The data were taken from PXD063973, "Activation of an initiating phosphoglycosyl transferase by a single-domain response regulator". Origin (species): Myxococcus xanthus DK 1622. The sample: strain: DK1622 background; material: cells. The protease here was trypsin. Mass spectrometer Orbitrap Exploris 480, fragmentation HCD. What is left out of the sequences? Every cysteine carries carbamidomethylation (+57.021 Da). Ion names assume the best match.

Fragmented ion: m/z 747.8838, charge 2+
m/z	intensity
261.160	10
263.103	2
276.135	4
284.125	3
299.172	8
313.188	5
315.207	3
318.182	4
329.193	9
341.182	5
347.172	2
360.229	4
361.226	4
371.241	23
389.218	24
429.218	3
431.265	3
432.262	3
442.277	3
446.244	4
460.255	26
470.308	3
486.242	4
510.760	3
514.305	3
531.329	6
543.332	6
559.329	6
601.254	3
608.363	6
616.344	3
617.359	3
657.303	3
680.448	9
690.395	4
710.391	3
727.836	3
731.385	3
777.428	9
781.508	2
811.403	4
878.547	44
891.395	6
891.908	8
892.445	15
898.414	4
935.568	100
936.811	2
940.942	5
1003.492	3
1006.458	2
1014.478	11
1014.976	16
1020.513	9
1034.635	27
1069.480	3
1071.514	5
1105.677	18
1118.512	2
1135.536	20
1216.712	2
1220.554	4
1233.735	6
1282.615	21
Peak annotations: 329.193 y3+ +GPR | 442.277 y4+ +L | 543.332 y5+ +T | 690.395 y6+ +F | 777.428 y7+ +S | 389.218 y7++ | 892.445 y8+ +D | 1020.513 y9+ +Q | 510.760 y9++ | 1135.536 y10+ +D | 1282.615 y11+ +F | 360.229 b3+ +VLF | 1003.492 y9-NH3+ | 1118.512 y10-NH3+
Possible peptides:
1) VLFDQDSFTLGPR [almost certain, 99%]
Modified residues: none
Formula: C68H103N17O21
Calculated mass: 1493.7514 Da
Precursor mass error: +1.1 ppm
Bond coverage: 9 of 12
Source protein: Probable ATP-binding protein YbiT (MXAN_3339, Q1D735)
Residues: 17-29
Organism: Myxococcus xanthus
Precursor neutral mass: 1493.753 Da
Probable second peptide in the scan: FLQAVGPTPLVPVR [z=2] - 261.160 b2+ | 371.241 y3+ | 460.255 b4+ | 470.308 y4+ | 559.329 b5+ | 616.344 b6+ | 680.448 y6+ | 878.547 y8+ | 935.568 y9+ | 1034.635 y10+ | 1105.677 y11+ | 1233.735 y12+